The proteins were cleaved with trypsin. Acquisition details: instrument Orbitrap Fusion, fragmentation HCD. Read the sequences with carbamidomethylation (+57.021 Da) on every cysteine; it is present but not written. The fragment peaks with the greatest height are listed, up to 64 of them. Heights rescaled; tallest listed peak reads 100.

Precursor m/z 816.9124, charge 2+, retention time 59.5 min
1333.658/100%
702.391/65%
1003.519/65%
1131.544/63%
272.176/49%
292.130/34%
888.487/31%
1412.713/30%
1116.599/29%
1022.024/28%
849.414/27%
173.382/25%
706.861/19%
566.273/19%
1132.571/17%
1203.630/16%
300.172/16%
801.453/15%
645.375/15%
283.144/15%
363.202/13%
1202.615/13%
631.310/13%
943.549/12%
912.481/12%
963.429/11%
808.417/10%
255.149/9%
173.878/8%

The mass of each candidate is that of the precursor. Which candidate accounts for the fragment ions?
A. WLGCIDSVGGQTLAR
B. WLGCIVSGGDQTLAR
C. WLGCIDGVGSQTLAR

WLGCIDSVGGQTLAR, labeled A. Matching b and y ions: 8 for A, 4 for B and 5 for C.

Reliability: 0.99
Assignments:
272.176  a2
300.172  b2
645.375  y6
702.391  y7
801.453  y8
888.487  y9
1003.519  y10
1116.599  y11
1333.658  y13